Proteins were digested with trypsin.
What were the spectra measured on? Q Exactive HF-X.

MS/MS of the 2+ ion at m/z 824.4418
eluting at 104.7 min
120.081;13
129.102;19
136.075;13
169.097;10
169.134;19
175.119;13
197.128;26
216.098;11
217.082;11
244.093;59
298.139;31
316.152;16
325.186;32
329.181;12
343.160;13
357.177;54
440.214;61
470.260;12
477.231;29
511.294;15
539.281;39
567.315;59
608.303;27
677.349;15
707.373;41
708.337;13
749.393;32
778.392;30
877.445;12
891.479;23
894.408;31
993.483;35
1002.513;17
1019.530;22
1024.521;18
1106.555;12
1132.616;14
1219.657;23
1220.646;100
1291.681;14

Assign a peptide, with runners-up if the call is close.
VSELSIQITSITNDK
Posterior probability: 0.99

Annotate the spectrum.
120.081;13 [none]
129.102;19 [y1-H2O]
136.075;13 [none]
169.097;10 [b2-H2O]
169.134;19 [none]
175.119;13 [none]
197.128;26 [none]
216.098;11 [none]
217.082;11 [none]
244.093;59 [none]
298.139;31 [b3-H2O]
316.152;16 [b3]
325.186;32 [none]
329.181;12 [int. SIQ]
343.160;13 [none]
357.177;54 [none]
440.214;61 [none]
470.260;12 [none]
477.231;29 [y4]
511.294;15 [none]
539.281;39 [none]
567.315;59 [none]
608.303;27 [none]
677.349;15 [y6]
707.373;41 [none]
708.337;13 [none]
749.393;32 [none]
778.392;30 [y7]
877.445;12 [none]
891.479;23 [y8]
894.408;31 [none]
993.483;35 [none]
1002.513;17 [y9-NH3]
1019.530;22 [y9]
1024.521;18 [none]
1106.555;12 [none]
1132.616;14 [y10]
1219.657;23 [y11]
1220.646;100 [none]
1291.681;14 [none]

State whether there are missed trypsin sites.
Count: 0.